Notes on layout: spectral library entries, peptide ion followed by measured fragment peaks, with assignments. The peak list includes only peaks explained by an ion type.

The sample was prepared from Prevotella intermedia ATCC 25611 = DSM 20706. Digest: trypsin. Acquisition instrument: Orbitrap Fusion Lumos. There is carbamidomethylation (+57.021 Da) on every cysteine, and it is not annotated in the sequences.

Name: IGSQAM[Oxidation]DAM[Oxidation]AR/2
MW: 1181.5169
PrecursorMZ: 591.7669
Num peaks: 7
86.096 30 imm. L/I
171.113 30 b2
175.119 23 y1
583.256 94 prec-NH3²⁺
797.332 29 y7
925.385 43 y8
1012.420 100 y9
ID confidence: confident

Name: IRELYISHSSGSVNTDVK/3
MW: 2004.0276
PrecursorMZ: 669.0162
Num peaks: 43
110.071 50 imm. H
129.102 36 y1-H2O
130.086 19 y1-NH3
136.075 8 imm. Y
147.112 43 y1
225.098 13 int(SH)
228.170 8 y2-H2O
246.181 69 y2
361.207 8 y3
497.779 10 b8-H2O²⁺
506.783 18 b8²⁺
512.319 8 b4
541.292 11 b9-H2O²⁺
550.298 29 b9²⁺
550.799 30 b9²⁺ M+1
556.771 16 y11-H2O²⁺
565.775 27 y11²⁺
576.296 11 y5
584.808 11 b10-H2O²⁺
609.292 9 y12²⁺
622.325 12 b11²⁺
656.834 27 b12-H2O²⁺
663.012 73 prec-H2O³⁺
665.841 22 b12²⁺
675.378 38 b5
706.368 14 b13-H2O²⁺
715.373 14 b13²⁺
762.399 8 y7
763.397 10 b14-H2O²⁺
772.395 26 b14²⁺
788.465 52 b6
819.418 23 y8
847.501 7 a7
857.485 31 b7-H2O
871.426 42 b16-H2O²⁺
875.496 100 b7
880.432 98 b16²⁺
906.451 53 y9
929.970 8 b17²⁺
930.470 11 b17²⁺ M+1
993.481 85 y10
1012.553 16 b8
1217.576 7 y12
ID confidence: confident

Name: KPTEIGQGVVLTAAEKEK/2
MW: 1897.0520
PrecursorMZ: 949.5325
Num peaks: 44
129.102 75 y1-H2O
226.154 42 b2
231.097 8 int(TE)
258.144 23 y2-H2O
276.154 24 y2
310.139 16 int(PTE-H2O)
327.202 15 b3
328.149 41 int(PTE)
373.170 9 int(TAAE)
404.249 51 y3
441.234 17 int(PTEI)
456.244 19 b4
533.291 23 y4
541.332 22 a5
569.328 40 b5
604.332 26 y5
638.864 10 b13-H2O²⁺
675.364 28 y6
754.404 15 b7
776.413 17 y7
811.434 12 b8
867.475 13 b17-H2O²⁺
867.973 25 b17-NH3²⁺
876.476 25 b17²⁺
885.484 23 y17²⁺
889.494 37 y8
910.495 37 b9
940.527 49 prec-H2O²⁺
941.024 100 prec-NH3²⁺
988.563 36 y9
1009.565 28 b10
1087.635 10 y10
1122.648 19 b11
1144.652 42 y11
1223.699 11 b12
1224.696 15 b12 M+1
1272.704 24 y12
1311.718 10 y13-H2O
1329.731 84 y13
1442.814 26 y14
1443.824 31 y14 M+1
1494.808 29 b15
1571.862 16 y15
1672.907 16 y16
ID confidence: confident